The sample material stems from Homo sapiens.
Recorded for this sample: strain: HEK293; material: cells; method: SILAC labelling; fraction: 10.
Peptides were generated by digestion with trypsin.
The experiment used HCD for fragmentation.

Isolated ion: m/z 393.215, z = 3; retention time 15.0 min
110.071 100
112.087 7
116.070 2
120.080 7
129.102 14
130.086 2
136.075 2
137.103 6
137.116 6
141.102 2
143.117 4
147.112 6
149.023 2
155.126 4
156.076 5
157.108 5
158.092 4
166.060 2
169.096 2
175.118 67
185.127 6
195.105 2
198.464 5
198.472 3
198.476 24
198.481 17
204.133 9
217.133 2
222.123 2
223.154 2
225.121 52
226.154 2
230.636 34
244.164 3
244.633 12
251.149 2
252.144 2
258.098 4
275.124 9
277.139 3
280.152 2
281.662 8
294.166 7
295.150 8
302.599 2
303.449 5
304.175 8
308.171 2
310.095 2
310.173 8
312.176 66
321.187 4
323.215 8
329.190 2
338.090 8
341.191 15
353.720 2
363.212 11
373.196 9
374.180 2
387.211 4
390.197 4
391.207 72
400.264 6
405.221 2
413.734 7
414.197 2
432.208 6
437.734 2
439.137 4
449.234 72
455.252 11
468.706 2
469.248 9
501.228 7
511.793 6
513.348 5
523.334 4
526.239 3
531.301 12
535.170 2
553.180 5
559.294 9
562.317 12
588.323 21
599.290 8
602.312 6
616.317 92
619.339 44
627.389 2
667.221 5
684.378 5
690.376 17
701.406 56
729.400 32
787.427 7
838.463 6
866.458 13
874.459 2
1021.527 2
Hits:
1) RFSPAGLHHR | confident, 99%
Calculated monoisotopic mass: 1176.6265 Da
Explained intensity: 74%
Backbone bonds with an ion: 9 of 9
Residues whose order the peaks leave open: none
Ion assignments: 110.071 immonium H; 112.087 immonium R-NH3; 120.080 immonium F; 141.102 int. PA-CO; 157.108 y1-H2O+; 158.092 y1-NH3+; 169.096 int. PA; 175.118 y1+; 223.154 int. LH-CO; 225.121 y3++; 244.633 b4++; 251.149 int. LH; 275.124 int. HH; 280.152 b5++; 281.662 y4++; 294.166 y2-H2O+; 295.150 y2-NH3+; 304.175 b2+; 308.171 int. GLH; 310.173 y5++; 312.176 y2+; 363.212 a3+; 373.196 b3-H2O+; 374.180 b3-NH3+; 387.211 precursor-H2O+++; 391.207 b3+; 432.208 y3-NH3+; 437.734 y8++; 449.234 y3+; 531.301 a5+; 559.294 b5+; 562.317 y4+; 588.323 a6+; 599.290 b6-NH3+; 602.312 y5-NH3+; 616.317 b6+; 619.339 y5+; 690.376 y6+; 701.406 a7+; 729.400 b7+; 787.427 y7+; 838.463 a8+; 866.458 b8+; 874.459 y8+; 1021.527 y9+